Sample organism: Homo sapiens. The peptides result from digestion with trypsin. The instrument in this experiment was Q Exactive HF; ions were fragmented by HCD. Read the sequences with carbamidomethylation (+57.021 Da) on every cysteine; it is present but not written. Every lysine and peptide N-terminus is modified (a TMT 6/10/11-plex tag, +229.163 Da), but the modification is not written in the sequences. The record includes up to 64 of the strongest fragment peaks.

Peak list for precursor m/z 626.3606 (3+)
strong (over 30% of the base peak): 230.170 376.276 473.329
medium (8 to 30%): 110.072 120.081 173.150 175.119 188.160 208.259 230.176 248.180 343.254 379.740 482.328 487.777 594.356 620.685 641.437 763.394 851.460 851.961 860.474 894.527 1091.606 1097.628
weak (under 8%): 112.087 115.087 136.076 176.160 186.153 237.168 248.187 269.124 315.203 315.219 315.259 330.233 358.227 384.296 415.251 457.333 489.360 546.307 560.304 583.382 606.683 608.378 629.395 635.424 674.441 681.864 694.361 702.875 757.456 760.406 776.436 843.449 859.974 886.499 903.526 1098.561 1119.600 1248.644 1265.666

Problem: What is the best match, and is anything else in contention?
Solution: IRFQESEERPK (firm)

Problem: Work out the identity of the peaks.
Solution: 112.087 is Imm-R-NH3, 120.081 is Imm-F, 230.170 is whole tag, 237.168 is y2++, 315.203 is b3-NH3++, 315.219 is y3++, 315.259 is a1+, 343.254 is b1+, 376.276 is y1+, 379.740 is y4++, 473.329 is y2+, 482.328 is b2-NH3+, 487.777 is y6++, 560.304 is b7++, 620.685 is parent-NH3+++, 629.395 is b3-NH3+, 694.361 is b9-NH3++, 702.875 is b9++, 757.456 is b4-NH3+, 886.499 is b5-NH3+, 903.526 is b5+, 1091.606 is a7+, 1119.600 is b7+, 1248.644 is b8+